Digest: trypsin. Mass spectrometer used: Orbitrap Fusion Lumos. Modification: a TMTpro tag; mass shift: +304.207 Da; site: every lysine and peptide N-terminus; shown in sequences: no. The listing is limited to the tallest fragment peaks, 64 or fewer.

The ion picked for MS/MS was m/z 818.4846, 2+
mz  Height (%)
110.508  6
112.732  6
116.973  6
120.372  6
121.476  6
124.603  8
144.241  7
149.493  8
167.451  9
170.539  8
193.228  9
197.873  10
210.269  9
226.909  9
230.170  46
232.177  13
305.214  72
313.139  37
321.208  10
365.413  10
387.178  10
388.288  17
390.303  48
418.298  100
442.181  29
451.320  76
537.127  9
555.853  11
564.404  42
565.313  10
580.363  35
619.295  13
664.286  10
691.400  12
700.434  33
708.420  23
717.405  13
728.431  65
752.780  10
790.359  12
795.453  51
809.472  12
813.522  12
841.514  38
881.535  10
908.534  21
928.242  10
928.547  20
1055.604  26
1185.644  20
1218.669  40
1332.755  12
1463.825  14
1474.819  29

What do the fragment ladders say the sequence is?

At charge 2+, a precursor m/z of 818.4846 gives a neutral mass of 1634.955 Da.

y series read C-terminus first; origin at water plus a proton (19.018):
y1 451.320: +432.302 = K(+304.21)
y2 580.363: +129.043 = E
y3 708.420: +128.057 = Q
y4 795.453: +87.033 = S
y5 908.534: +113.081 = L/I
y6 1055.604: +147.070 = F
y7 1218.669: +163.065 = Y
From the last y ion to the intact peptide (MH+): 417.29 = L/I with the terminal +304.21

The b series goes from the N-terminus, and its starting value is a proton (1.007):
b1 418.298: +417.291 = L/I with the terminal +304.21
b3 728.431: +310.133 = a gap that could be F + Y
b4 841.514: +113.083 = L/I
b5 928.547: +87.033 = S
b7 1185.644: +257.097 = a gap that could be A + W, or E + Q
From the final b ion to the full peptide (MH+, water subtracted): 432.31 = K(+304.21)

IYFLSQEK is the matched peptide, and its calculated mass is 1634.953 Da. Caveat: nothing in these steps tells L from I.

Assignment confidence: secure
Peak annotations: 418.298 b1; 451.320 y1; 305.214 cleaved tag; 728.431 b3; 795.453 y4; 390.303 a1; 1218.669 y7; 841.514 b4; 580.363 y2; 700.434 a3; 1055.604 y6; 708.420 y3; 908.534 y5; 1185.644 b7; 928.547 b5; 691.400 y3-NH3; 813.522 a4; 809.472 parent-H2O 2+